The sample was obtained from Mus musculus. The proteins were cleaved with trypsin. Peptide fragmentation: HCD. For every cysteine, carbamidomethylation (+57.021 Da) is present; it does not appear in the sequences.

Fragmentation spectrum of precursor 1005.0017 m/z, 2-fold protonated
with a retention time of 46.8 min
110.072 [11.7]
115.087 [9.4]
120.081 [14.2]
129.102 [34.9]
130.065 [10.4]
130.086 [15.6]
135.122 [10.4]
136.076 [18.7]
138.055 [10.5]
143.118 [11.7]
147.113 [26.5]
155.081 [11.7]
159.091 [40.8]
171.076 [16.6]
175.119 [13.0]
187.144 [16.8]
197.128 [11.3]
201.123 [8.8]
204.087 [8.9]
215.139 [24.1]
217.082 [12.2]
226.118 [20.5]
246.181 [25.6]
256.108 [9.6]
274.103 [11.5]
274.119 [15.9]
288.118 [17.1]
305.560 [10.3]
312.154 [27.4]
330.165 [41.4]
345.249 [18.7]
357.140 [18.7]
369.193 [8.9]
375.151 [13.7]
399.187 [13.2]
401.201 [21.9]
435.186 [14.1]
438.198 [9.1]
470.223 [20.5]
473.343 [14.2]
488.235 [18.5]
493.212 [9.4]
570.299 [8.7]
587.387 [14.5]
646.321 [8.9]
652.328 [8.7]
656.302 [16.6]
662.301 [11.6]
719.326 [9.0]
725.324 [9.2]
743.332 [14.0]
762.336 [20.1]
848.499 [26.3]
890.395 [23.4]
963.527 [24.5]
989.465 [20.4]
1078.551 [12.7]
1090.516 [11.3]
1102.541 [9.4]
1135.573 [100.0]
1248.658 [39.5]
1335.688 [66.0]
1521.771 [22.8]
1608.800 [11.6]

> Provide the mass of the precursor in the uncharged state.
A neutral mass of 2007.989 Da follows from (m/z − 1.00728) × 2.

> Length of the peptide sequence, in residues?
Peptide length = 18 residues.

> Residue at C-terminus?
Lysine, i.e. K.

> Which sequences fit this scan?
LTDASWSIGDDNFNKVVK
Reliability: firm

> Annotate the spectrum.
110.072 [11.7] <?>
115.087 [9.4] <?>
120.081 [14.2] <imm. F>
129.102 [34.9] <y1-H2O>
130.065 [10.4] <?>
130.086 [15.6] <y1-NH3>
135.122 [10.4] <?>
136.076 [18.7] <?>
138.055 [10.5] <?>
143.118 [11.7] <?>
147.113 [26.5] <y1>
155.081 [11.7] <?>
159.091 [40.8] <imm. W>
171.076 [16.6] <?>
175.119 [13.0] <?>
187.144 [16.8] <a2>
197.128 [11.3] <b2-H2O>
201.123 [8.8] <int(SI)>
204.087 [8.9] <?>
215.139 [24.1] <b2>
217.082 [12.2] <int(TD)>
226.118 [20.5] <?>
246.181 [25.6] <y2>
256.108 [9.6] <int(SW-H2O)>
274.103 [11.5] <int(DAS)>
274.119 [15.9] <int(SW)>
288.118 [17.1] <int(TDA)>
305.560 [10.3] <?>
312.154 [27.4] <b3-H2O>
330.165 [41.4] <b3>
345.249 [18.7] <y3>
357.140 [18.7] <?>
369.193 [8.9] <?>
375.151 [13.7] <int(TDAS)>
399.187 [13.2] <?>
401.201 [21.9] <b4>
435.186 [14.1] <?>
438.198 [9.1] <?>
470.223 [20.5] <b5-H2O>
473.343 [14.2] <y4>
488.235 [18.5] <b5>
493.212 [9.4] <?>
570.299 [8.7] <?>
587.387 [14.5] <y5>
646.321 [8.9] <?>
652.328 [8.7] <?>
656.302 [16.6] <b6-H2O>
662.301 [11.6] <?>
719.326 [9.0] <?>
725.324 [9.2] <?>
743.332 [14.0] <b7-H2O>
762.336 [20.1] <?>
848.499 [26.3] <y7>
890.395 [23.4] <?>
963.527 [24.5] <y8>
989.465 [20.4] <?>
1078.551 [12.7] <y9>
1090.516 [11.3] <?>
1102.541 [9.4] <?>
1135.573 [100.0] <y10>
1248.658 [39.5] <y11>
1335.688 [66.0] <y12>
1521.771 [22.8] <y13>
1608.800 [11.6] <y14>